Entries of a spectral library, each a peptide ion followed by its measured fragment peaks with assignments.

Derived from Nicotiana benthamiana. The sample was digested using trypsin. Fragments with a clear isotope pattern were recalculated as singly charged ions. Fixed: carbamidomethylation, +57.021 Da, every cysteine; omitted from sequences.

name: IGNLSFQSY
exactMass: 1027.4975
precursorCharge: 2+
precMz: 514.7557
mz_array: [1081.600, 1010.565, 840.456, 760.397, 743.383, 640.366, 632.342, 615.311, 519.256, 502.231, 501.246, 485.272, 484.219, 467.261, 450.234, 450.197, 430.229, 422.241, 398.241, 397.171, 379.161, 372.188, 370.245, 363.165, 362.135, 355.159, 354.177, 353.218, 345.155, 337.150, 327.165, 285.155, 277.154, 276.134, 269.113, 251.104, 249.159, 240.134, 235.108, 228.134, 223.107, 219.149, 218.150, 216.098, 215.139, 207.112, 200.139, 198.087, 187.144, 182.081, 175.119, 172.072, 171.113, 165.102, 165.054, 147.113, 143.118, 136.076, 130.086, 129.102, 129.066, 123.080, 120.081, 101.071]
intensity_array: [7, 4, 71, 4, 4, 18, 5, 7, 4, 4, 6, 11, 5, 8, 4, 4, 11, 4, 9, 5, 17, 6, 15, 12, 8, 4, 7, 5, 4, 13, 4, 46, 16, 16, 68, 11, 14, 4, 9, 10, 16, 10, 4, 8, 12, 11, 7, 3, 30, 100, 6, 4, 12, 6, 32, 4, 6, 56, 4, 5, 4, 3, 53, 25]
annotation: [null, null, null, "b7", null, null, "b6", "b6-NH3", null, null, null, "b5", null, "b5-H2O", null, "int SFQS", null, null, "b4", "y3", "y3-H2O", "int GNLS", "a4", "int SFQ", null, null, null, null, "int SFQ-H2O", null, null, "b3", null, "int FQ", "y2", "y2-H2O", null, null, "int SF", "int NL", null, null, null, "int QS", null, "int SF-CO", "int NL-CO", "int QS-H2O", null, "y1", null, "int GN", "b2", null, null, null, "a2", "imm Y", null, null, null, null, "imm F", "imm Q"]
Conf.: confident